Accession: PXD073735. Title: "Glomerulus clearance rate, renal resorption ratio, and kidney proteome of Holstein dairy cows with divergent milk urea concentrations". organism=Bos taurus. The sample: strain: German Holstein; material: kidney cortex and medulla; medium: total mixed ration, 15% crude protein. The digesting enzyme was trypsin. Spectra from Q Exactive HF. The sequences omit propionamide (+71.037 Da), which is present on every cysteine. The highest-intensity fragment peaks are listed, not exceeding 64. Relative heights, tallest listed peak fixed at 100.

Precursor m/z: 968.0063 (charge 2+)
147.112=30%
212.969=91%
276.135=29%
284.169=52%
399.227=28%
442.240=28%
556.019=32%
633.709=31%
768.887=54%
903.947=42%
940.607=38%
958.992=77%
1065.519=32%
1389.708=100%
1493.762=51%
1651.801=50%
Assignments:
* 147.11 = y1 +K
* 284.17 = y2 +H
* 442.24 = y4 +GT
* 1065.52 = y9
* 1389.71 = y12 +PNL
* 768.89 = y13++ +F
* 1651.80 = y14 +D
* 399.23 = b4
* 1493.76 = b13
* 958.99 = parent-H2O++
Top hit: LGLDFPNLPYLIDGTHK, carrying a sodium ion in place of a proton (+21.982 Da) at an undetermined site
Certainty: 0.40
Neutral mass: 1933.998 Da